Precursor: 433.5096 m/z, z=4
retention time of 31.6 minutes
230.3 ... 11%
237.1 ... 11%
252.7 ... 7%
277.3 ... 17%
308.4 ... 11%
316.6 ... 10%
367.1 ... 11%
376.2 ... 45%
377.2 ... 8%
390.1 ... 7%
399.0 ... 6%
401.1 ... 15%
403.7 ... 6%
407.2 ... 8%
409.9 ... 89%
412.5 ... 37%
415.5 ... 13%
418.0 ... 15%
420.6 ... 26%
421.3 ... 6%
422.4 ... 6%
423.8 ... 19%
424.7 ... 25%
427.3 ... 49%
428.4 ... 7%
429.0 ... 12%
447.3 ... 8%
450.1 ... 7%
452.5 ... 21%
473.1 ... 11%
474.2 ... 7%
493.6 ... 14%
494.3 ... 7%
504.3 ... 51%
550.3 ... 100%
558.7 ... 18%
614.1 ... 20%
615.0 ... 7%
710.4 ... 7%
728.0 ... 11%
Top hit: [TMT6plex]-RTQLEEIQQK[TMT6plex]
How sure: firm, 99%
Modifications: a TMT 6/10/11-plex tag on the N-terminus and a TMT 6/10/11-plex tag on K10 | Chemical formula: C69[13C]8H133N19[15N]2O23 | Calculated mass: 1730.0092 Da | Error: +0.0 ppm | Intensity explained: 32% | Bonds covered: 4 of 9 | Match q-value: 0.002 | From protein: SEC14 domain and spectrin repeat-containing protein 1 (Sestd1, Q80UK0) | Protein positions: 271-280 | Species: Mus musculus | Measured neutral mass: 1730.009 Da | Order not fixed by the main ion series: R1-Q3, L4-I7
Annotation: y1 +K[TMT6plex] at 376.2, y2 +Q at 504.3, y2 2+ at 252.7, y7 2+ at 558.7, b3 2+ +[TMT6plex]-RTQ at 308.4, b7 2+ at 550.3, b4-H2O at 710.4, y1 isotope at 377.2

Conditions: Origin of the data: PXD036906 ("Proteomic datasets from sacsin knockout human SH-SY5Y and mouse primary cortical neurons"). Species of origin: Mus musculus. The protease used was trypsin. The fragmentation method was CID. Fragments were measured at unit resolution, so match them within 0.5 m/z.